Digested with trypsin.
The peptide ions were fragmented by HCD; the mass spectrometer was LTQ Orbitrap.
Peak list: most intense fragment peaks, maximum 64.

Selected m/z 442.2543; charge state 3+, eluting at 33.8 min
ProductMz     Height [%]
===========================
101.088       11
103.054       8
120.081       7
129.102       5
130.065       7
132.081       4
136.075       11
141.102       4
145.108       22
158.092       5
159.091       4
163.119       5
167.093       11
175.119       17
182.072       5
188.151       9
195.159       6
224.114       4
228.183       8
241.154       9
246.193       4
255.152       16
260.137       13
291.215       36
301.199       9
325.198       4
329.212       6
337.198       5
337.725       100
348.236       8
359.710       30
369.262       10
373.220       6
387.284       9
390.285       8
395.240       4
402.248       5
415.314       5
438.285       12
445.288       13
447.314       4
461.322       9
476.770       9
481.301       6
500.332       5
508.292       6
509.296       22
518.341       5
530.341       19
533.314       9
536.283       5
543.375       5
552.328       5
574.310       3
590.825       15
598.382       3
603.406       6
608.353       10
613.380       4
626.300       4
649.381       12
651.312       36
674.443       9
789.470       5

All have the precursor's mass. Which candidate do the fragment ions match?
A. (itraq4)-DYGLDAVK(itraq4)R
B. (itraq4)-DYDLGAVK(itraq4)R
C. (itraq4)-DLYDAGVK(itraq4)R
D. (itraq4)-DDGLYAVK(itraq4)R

C = (itraq4)-DLYDAGVK(itraq4)R. The counts of b and y ions that match are 4 for A, 7 for B, 13 for C and 4 for D.

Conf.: near certain
Fragment matches:
175.12	y1
447.31	y2
603.41	y4
674.44	y5
337.73	y5^2+
789.47	y6
395.24	y6^2+
476.77	y7^2+
533.31	y8^2+
260.14	b1
373.22	b2
536.28	b3
651.31	b4
158.09	y1-17
329.21	y5-17^2+
508.29	a3
500.33	internal AGVK(itraq4)
136.08	imm. Y
145.11	intact tag